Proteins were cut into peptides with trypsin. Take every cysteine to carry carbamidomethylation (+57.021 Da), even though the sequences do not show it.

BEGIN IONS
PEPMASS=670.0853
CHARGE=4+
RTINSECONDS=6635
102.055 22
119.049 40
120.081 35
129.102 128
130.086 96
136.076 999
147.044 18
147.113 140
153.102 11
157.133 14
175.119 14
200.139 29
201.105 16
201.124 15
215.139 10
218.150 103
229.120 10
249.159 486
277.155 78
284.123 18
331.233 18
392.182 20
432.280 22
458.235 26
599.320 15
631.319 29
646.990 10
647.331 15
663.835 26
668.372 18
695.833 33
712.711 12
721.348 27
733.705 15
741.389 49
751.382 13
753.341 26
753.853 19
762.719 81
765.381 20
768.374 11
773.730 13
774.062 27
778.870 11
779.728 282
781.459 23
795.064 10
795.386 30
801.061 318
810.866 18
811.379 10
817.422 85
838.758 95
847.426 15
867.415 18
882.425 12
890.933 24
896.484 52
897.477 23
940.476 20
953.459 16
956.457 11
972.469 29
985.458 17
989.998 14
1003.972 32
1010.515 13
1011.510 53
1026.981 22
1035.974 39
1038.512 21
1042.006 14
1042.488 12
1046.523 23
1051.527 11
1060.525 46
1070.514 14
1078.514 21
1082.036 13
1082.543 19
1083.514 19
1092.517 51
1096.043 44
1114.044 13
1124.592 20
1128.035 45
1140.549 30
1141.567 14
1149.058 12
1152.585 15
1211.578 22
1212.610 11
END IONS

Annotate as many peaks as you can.
E immonium (102.055); y1-H2O (129.102); y1-NH3 (130.086); Y immonium (136.076); y1 (147.113); y2-H2O (200.139); y2-NH3 (201.124); int(TL) (215.139); y2 (218.150); int(LD) (229.120); a2 (249.159); b2 (277.155); y3 (331.233); b3 (392.182); y4 (432.280); int(DSVR) (458.235); y10-CH4SO^2+ (599.320); y10^2+ (631.319); y11-CH4SO^2+ (663.835); y11^2+ (695.833); y12-CH4SO^2+ (721.348); y18^3+ (733.705); y12^2+ (753.341); y19^3+ (762.719); y13-CH4SO^2+ (778.870); y20^3+ (801.061); y13^2+ (810.866); y21^3+ (838.758); y7-NH3 (847.426); y14^2+ (867.415); y16-CH4SO^2+ (940.476); y16^2+ (972.469); y17-NH3^2+ (1042.006)

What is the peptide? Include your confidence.
YLDSVRPLLDDEAYYRM[Oxidation]ETLAK (99%)